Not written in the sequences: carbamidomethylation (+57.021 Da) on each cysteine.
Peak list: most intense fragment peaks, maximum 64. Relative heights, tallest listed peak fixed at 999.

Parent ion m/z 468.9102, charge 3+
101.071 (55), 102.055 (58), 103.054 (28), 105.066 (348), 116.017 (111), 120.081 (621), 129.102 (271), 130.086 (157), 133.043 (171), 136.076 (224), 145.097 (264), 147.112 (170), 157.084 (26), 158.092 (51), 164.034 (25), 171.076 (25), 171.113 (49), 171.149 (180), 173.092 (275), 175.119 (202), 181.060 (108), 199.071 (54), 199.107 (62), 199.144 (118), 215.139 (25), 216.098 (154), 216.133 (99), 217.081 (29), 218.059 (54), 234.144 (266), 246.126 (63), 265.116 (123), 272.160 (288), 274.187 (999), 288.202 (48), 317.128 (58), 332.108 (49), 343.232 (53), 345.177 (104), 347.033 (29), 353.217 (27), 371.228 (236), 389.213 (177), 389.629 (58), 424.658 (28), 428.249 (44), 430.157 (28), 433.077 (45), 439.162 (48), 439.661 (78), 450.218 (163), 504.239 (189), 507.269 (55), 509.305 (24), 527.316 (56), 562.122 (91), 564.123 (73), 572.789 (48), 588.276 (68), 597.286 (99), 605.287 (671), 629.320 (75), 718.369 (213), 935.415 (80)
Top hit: TAVVVGCITDDVR, 0.99
Modifications: only the fixed ones
Calculated monoisotopic mass: 1403.7079 Da
Error: +0.6 ppm
Cleavages seen: 11 of 12
Neutral mass: 1403.709 Da
Stretches of unproven order: T1-A2
Peaks accounted for: 274.187 y2 | 605.287 y5 | 272.160 b3 | 173.092 b2 | 145.097 a2 | 371.228 b4 | 718.369 y6 | 175.119 y1 | 504.239 y4 | 171.149 VV-CO internal | 389.213 y3 | 133.043 Imm-C(cam) | 199.144 VV internal | 935.415 y8 | 317.128 VGC internal | 527.316 b6 | 199.071 TD-H2O internal | 218.059 GC internal | 343.232 a4 | 158.092 y1-NH3 | 171.113 AV internal | 332.108 TDD internal | 217.081 TD internal | 353.217 b4-H2O | 215.139 IT internal | 509.305 b6-H2O

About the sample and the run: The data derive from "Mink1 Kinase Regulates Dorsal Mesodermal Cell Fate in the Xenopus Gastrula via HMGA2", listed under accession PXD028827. The sample under study is from Xenopus tropicalis. The sample: material: whole embryo lysate, soluble fraction; genotype: mink1 crispant; treatment: Cas9 with mink1 sgRNA injection; time: stage 10. The instrument in this experiment was LTQ Orbitrap Elite.